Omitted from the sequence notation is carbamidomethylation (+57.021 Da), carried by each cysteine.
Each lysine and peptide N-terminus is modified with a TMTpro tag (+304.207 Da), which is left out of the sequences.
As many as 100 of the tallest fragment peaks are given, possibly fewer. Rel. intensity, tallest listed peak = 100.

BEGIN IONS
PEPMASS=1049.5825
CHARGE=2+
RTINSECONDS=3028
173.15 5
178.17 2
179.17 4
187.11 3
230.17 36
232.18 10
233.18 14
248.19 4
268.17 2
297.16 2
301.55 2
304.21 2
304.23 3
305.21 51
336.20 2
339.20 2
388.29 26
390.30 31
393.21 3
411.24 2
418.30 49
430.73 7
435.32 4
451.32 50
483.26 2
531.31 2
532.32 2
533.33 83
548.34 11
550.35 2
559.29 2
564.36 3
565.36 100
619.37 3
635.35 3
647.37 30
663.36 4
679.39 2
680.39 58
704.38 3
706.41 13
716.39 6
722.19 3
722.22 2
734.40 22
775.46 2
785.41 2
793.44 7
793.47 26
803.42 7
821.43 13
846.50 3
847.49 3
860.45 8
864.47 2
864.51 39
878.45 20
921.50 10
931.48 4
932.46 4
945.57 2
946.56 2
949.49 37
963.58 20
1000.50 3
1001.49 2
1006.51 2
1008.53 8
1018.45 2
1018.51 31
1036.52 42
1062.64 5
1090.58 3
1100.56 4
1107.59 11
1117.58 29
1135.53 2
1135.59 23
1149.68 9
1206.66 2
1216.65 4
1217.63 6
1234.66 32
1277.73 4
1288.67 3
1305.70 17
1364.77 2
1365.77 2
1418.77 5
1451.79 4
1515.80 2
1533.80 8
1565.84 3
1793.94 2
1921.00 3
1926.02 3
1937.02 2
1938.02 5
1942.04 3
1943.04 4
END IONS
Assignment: LDNSSGASVVAIDNK
Estimated confidence: 99%
Elemental formula: C77[13C]14H154N20[15N]4O31 | Theoretical neutral mass: 2097.1563 Da | Mass error: -2.8 ppm | Bond coverage: 14 of 14 | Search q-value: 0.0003 | Neutral mass: 2097.150 Da | Residues whose order the peaks leave open: none
Labelled peaks:
451.32,y1
565.36,y2
680.39,y3
793.47,y4
864.51,y5
963.58,y6
1062.64,y7
1149.68,y8
1277.73,y10
1364.77,y11
1451.79,y12
1565.84,y13
418.30,b1
533.33,b2
647.37,b3
734.40,b4
821.43,b5
878.45,b6
949.49,b7
1036.52,b8
1135.59,b9
1234.66,b10
1305.70,b11
1418.77,b12
1533.80,b13
548.34,y2-NH3
663.36,y3-NH3
775.46,y4-H2O
846.50,y5-H2O
847.49,y5-NH3
945.57,y6-H2O
946.56,y6-NH3
716.39,b4-H2O
803.42,b5-H2O
860.45,b6-H2O
931.48,b7-H2O
932.46,b7-NH3
1018.51,b8-H2O
1117.58,b9-H2O
1216.65,b10-H2O
1217.63,b10-NH3
1288.67,b11-NH3
1515.80,b13-H2O
390.30,a1
619.37,a3
706.41,a4
793.44,a5
921.50,a7
1008.53,a8
1107.59,a9
1206.66,a10
187.11,internal SV
305.21,tag ion
1365.77,y11 M+1

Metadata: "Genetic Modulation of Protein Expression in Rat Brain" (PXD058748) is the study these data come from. The analysed material came from Rattus norvegicus. Recorded for this sample: material: whole brain. Protein cleavage by trypsin. Run on Orbitrap Fusion, fragmented with HCD.